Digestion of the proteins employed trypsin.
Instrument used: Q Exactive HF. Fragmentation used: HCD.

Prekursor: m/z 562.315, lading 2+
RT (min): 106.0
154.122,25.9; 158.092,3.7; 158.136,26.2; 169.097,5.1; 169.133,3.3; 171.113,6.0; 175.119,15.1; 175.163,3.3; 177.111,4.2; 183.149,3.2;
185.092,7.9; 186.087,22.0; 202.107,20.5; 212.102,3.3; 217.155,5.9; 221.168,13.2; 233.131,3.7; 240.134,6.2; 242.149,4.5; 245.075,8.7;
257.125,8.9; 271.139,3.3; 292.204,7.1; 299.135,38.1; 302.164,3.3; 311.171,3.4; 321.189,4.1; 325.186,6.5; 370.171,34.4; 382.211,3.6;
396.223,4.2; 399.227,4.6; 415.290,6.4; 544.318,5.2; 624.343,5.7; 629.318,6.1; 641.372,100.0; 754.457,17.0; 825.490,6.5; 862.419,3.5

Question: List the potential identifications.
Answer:
* (ac)-AANALPGLQAR	99%

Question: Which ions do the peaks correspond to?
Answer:
- 158.092: y1-NH3
- 171.113: internal GL
- 175.119: y1
- 185.092: b2
- 186.087: internal AN
- 242.149: internal LQ
- 257.125: internal ANA
- 271.139: a3
- 299.135: b3
- 321.189: y6 2+
- 370.171: b4
- 396.223: internal NALP
- 544.318: y5
- 624.343: y6-NH3
- 641.372: y6
- 754.457: y7
- 825.490: y8

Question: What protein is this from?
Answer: Uncharacterized protein (CHLRE_03g205701v5, A0A2K3DZ38), residues 2 to 12.

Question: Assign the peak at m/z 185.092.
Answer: Ion: b2. m/z: 185.092. Corresponds to the first 2 residues (AA), charge 1+.

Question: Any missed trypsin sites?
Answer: No.